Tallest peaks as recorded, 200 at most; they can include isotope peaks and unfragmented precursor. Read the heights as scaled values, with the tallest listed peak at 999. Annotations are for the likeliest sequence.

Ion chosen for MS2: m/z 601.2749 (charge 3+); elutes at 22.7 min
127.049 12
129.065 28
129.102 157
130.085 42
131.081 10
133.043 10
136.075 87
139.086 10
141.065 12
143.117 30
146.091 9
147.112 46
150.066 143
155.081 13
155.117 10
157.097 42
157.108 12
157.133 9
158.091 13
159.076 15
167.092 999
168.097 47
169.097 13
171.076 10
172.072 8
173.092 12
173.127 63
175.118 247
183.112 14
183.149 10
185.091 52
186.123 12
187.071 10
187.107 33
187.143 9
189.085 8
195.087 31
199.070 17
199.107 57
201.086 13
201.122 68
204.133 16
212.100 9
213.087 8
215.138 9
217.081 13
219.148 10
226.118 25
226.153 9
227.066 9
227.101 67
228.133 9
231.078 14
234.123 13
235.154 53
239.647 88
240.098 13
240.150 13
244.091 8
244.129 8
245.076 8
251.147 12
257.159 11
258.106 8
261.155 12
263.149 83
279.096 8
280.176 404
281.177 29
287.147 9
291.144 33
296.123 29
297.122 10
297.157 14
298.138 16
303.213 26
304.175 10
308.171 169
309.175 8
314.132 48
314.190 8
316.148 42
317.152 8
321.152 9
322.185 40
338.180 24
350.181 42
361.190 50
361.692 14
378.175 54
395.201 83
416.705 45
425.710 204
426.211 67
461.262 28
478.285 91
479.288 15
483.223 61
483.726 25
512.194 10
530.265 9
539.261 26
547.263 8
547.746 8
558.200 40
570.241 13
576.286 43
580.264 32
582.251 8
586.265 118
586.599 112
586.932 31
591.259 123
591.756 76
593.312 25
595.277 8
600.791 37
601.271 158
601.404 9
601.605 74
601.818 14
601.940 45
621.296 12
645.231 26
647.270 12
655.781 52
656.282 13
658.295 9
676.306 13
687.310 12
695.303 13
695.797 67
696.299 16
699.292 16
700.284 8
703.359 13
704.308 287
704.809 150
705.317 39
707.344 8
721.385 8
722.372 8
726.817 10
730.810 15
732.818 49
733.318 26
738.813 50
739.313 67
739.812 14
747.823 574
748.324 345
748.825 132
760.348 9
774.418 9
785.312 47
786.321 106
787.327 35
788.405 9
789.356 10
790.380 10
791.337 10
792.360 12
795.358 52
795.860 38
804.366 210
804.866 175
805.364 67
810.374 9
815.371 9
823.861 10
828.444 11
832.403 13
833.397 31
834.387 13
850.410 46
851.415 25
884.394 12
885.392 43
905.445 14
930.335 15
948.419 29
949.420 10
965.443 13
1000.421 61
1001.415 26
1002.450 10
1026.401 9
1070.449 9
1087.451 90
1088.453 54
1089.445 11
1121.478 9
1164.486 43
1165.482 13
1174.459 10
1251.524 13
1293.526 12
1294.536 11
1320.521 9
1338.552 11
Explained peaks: 175.118 is y1 +R, 478.285 is y3 +FR, 239.647 is y3²⁺, 593.312 is y4 +D, 297.157 is y4²⁺, 361.190 is y5²⁺ +Q, 850.410 is y6 +E, 425.710 is y6²⁺, 965.443 is y7 +D, 483.223 is y7²⁺, 547.746 is y8²⁺ +E, 591.259 is y9²⁺ +S, 655.781 is y10²⁺ +E, 704.308 is y11²⁺ +P, 747.823 is y12²⁺ +S, 804.366 is y13²⁺ +L, 195.087 is b1 +[+57.0215]-H, 308.171 is b2 +L, 395.201 is b3 +S, 621.296 is b5 +PE, 157.108 is y1-H2O, 158.091 is y1-NH3, 314.190 is y2-NH3, 461.262 is y3-NH3, 576.286 is y4-NH3, 703.359 is y5-H2O, 832.403 is y6-H2O, 416.705 is y6-H2O²⁺, 948.419 is y7-NH3, 1164.486 is y9-NH3, 582.251 is y9-H2O²⁺, 1293.526 is y10-NH3, 647.270 is y10-NH3²⁺, 695.303 is y11-H2O²⁺, 695.797 is y11-NH3²⁺, 738.813 is y12-H2O²⁺, 739.313 is y12-NH3²⁺, 795.358 is y13-H2O²⁺, 167.092 is a1, 280.176 is a2, 601.271 is precursor³⁺, 157.097 is int. SP-CO, 173.127 is int. LS-CO, 183.112 is int. LS-H2O, 185.091 is int. SP, 189.085 is int. ES-CO, 199.070 is int. ES-H2O, 199.107 is int. PE-CO, 201.122 is int. LS, 217.081 is int. ES, 227.066 is int. ED-H2O, 227.101 is int. PE, 240.098 is int. EQ-H2O, 244.091 is int. QD, 245.076 is int. ED, 258.106 is int. EQ, 296.123 is int. SPE-H2O, 304.175 is int. FR, 314.132 is int. SPE, 547.263 is int. QDFR, 558.200 is int. PESED, 168.097 is a1 M+1, 240.150 is y3²⁺ M+1, 281.177 is a2 M+1, 309.175 is b2 M+1, 361.692 is y5²⁺ M+1, 426.211 is y6²⁺ M+1, 479.288 is y3 M+1, 483.726 is y7²⁺ M+1, 591.756 is y9²⁺ M+1, 601.605 is precursor³⁺ M+1, 601.940 is precursor³⁺ M+2, 656.282 is y10²⁺ M+1, 696.299 is y11-NH3²⁺ M+1, 704.809 is y11²⁺ M+1, 705.317 is y11²⁺ M+2, 739.812 is y12-NH3²⁺ M+1, 748.324 is y12²⁺ M+1, 748.825 is y12²⁺ M+2, 795.860 is y13-H2O²⁺ M+1, 804.866 is y13²⁺ M+1, 805.364 is y13²⁺ M+2, 851.415 is y6 M+1, 949.420 is y7-NH3 M+1, 1165.482 is y9-NH3 M+1, 1294.536 is y10-NH3 M+1
Best hit: [+57.0215]-HLSPESEDEQDFRR, 55% or H[+57.0215]LSPESEDEQDFRR, 35%
Species: Phaeodactylum tricornutum; Measured neutral mass: 1800.803 Da

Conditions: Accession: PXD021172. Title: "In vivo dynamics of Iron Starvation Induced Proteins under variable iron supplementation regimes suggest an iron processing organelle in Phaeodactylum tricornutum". Species of origin: Phaeodactylum tricornutum. Recorded for this sample: material: cells. Digestion: trypsin. Acquisition was done on Q Exactive Plus.